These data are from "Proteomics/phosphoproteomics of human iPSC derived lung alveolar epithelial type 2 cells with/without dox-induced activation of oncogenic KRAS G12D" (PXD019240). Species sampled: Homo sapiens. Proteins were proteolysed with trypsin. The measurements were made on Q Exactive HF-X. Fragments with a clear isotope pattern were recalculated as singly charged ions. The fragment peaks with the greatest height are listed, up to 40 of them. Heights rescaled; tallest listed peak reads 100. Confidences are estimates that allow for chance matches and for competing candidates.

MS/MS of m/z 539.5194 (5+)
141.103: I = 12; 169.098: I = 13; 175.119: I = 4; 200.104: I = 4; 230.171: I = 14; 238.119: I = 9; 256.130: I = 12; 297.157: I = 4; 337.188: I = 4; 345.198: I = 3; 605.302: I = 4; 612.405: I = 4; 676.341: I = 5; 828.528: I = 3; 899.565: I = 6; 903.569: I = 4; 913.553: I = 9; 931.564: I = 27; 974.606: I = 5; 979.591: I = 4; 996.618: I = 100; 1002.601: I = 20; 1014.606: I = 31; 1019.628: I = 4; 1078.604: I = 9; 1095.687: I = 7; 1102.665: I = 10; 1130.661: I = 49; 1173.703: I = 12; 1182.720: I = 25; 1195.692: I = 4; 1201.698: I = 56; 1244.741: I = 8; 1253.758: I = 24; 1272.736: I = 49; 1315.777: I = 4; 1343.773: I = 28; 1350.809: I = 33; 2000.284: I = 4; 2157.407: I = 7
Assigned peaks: y1 (175.119); y5 (828.528); y6 (899.565); y7 (996.618); y8 (1095.687); y9 (1182.720); y10 (1253.758); y11 (1350.809); b1 (345.198); b4 (931.564); b5 (1002.601); b6 (1130.661); b7 (1201.698); b8 (1272.736); b9 (1343.773); y3-NH3 (612.405); y7-NH3 (979.591); b4-H2O (913.553); a4 (903.569); a5 (974.606); a6 (1102.665); a7 (1173.703); a8 (1244.741); a9 (1315.777); int. AP-CO (141.103); int. AP (169.098); int. AQ (200.104); int. PAS-H2O (238.119); int. PAS (256.130); int. PAQ (297.157); tag ion (230.171)
Likeliest peptide: (+229.16)-DQTK(+229.16)AQAAAPASVPAQAPK(+229.16)R (0.99)
Modified residues: a TMT 6/10/11-plex tag on the N-terminus, a TMT 6/10/11-plex tag on K4 and a TMT 6/10/11-plex tag on K19; Molecular formula: C109[13C]12H204N31[15N]3O34; Precursor mass error: +0.5 ppm; Intensity explained: 89%; Cleavages seen: 14 of 19; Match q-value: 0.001; Order not shown by the fragments: Q2-K4, Q16-K19